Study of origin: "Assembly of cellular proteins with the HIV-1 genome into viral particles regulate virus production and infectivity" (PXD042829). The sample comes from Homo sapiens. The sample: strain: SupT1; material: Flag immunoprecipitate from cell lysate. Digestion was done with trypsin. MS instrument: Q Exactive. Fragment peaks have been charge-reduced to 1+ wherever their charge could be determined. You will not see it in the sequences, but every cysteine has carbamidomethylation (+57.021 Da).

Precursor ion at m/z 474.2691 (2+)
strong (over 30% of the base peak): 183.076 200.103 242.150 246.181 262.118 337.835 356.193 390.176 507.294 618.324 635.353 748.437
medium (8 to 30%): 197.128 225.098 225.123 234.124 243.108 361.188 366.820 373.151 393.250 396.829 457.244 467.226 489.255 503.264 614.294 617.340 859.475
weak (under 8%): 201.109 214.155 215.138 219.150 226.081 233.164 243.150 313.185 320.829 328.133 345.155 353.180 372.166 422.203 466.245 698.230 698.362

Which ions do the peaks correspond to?
- 246.181: y2 +VK
- 393.250: y3 +F
- 507.294: y4 +N
- 635.353: y5 +Q
- 748.437: y6 +L
- 200.103: b2 +AQ
- 313.185: b3 +L
- 618.324: y5-NH3
- 859.475: y7-NH3
- 183.076: b2-NH3
- 214.155: QL-CO internal
- 234.124: NF-CO internal
- 242.150: QL internal
- 243.108: QN internal
- 262.118: NF internal
- 356.193: LQN internal
- 361.188: NFV internal
- 390.176: QNF internal
- 503.264: LQNF internal

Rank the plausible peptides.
{"AQLQNFVK": "99%"}

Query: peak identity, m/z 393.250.
Ion y3 is the peak at m/z 393.250: the last 3 residues (FVK), charge 1+.

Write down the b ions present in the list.
b2 and b3.

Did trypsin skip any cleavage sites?
No site was missed.